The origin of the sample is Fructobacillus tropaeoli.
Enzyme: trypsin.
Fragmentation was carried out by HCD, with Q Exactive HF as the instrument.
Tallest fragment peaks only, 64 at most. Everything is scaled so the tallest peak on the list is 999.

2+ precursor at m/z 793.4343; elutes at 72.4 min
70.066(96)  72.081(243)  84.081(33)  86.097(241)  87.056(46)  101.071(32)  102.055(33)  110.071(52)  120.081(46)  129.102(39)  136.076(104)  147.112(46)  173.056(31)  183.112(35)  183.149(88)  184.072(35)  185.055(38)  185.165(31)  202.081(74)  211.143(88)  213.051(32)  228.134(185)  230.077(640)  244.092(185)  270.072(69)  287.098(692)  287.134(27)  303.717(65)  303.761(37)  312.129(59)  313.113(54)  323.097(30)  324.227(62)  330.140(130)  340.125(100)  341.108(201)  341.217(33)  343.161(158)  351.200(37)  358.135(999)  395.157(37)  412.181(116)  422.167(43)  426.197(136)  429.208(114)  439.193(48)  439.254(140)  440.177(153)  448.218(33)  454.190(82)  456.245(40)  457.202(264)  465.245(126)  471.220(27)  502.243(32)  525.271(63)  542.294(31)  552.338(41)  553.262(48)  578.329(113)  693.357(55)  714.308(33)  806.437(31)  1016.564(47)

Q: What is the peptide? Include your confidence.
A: NDGAVLPILDLNGFK (prob. 0.99)

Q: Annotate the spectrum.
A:
70.066 imm P
72.081 imm V
84.081 imm K-NH3
86.097 imm L/I
87.056 a1+
120.081 imm F
129.102 y1-H2O+
147.112 y1+
173.056 DG internal
183.149 LP-CO internal
202.081 a2+
211.143 LP internal
213.051 b2-NH3+
228.134 LN internal
230.077 b2+
244.092 DGA internal
270.072 b3-NH3+
287.098 b3+
324.227 LPI internal
330.140 a4+
340.125 b4-H2O+
341.108 b4-NH3+
341.217 GAVL internal
343.161 DLN internal
351.200 y3+
358.135 b4+
429.208 a5+
439.193 b5-H2O+
439.254 PILD internal
440.177 b5-NH3+
448.218 y4-NH3+
456.245 LDLN internal
457.202 b5+
465.245 y4+
552.338 PILDL internal
553.262 b6-NH3+
578.329 y5+
693.357 y6+
806.437 y7+
1016.564 y9+

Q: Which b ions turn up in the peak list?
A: b2, b3, b4 and b5.

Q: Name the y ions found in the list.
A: y1, y3, y4, y5, y6, y7 and y9.